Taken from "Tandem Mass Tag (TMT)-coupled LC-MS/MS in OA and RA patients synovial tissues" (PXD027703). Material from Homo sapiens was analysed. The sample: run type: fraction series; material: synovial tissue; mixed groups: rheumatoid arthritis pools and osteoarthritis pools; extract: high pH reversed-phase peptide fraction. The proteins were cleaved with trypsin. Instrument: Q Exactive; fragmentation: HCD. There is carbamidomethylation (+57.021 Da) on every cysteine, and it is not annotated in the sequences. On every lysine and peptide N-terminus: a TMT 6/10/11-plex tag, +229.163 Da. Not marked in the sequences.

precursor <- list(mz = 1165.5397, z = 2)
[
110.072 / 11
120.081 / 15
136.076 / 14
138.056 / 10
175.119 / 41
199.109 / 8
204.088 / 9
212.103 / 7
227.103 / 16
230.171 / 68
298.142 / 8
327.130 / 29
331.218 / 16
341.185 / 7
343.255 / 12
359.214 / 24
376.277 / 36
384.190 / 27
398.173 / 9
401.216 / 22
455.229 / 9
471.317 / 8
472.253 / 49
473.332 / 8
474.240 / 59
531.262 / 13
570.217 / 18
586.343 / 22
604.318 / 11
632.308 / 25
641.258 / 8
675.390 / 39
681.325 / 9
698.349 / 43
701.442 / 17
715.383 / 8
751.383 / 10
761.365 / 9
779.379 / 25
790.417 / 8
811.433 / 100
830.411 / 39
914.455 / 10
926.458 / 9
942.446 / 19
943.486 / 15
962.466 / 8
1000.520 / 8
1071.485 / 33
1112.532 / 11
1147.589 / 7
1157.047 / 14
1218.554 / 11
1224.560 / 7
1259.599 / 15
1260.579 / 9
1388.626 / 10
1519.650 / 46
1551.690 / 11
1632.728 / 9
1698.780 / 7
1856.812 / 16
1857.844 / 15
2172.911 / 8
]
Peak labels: {"y1+": 175.119, "y3+": 401.216, "y4+": 472.253, "y6+": 698.349, "y7+": 811.433, "y8+": 926.458, "y10+": 1112.532, "y11+": 1259.599, "y12+": 1388.626, "y13+": 1551.690, "y14+": 1698.780, "b1+": 359.214, "b2+": 474.240, "b3+": 531.262, "b4+": 632.308, "b5+": 779.379, "b6+": 942.446, "b7+": 1071.485, "b8+": 1218.554, "b11+": 1519.650, "b12+": 1632.728, "y3-NH3+": 384.190, "y4-NH3+": 455.229, "y6-NH3+": 681.325, "b5-H2O+": 761.365, "a1+": 331.218, "a4+": 604.318, "a5+": 751.383, "PE-CO internal": 199.109, "PE internal": 227.103, "PEA internal": 298.142, "F immonium": 120.081, "Y immonium": 136.076, "intact tag": 230.171}
ID: EDGTFYEFGEDIPEAPER
Probability: 99%
Mods: only the fixed ones; Formula: C101[13C]4H149N22[15N]O37; Error: +2.5 ppm; Bonds covered: 14 of 17; Protein match: Asparagine--tRNA ligase, cytoplasmic (NARS1, O43776); Location: 408-425; Observed mass: 2329.065 Da; Order taken from the database: G9-E10, P13-E14, P16-E17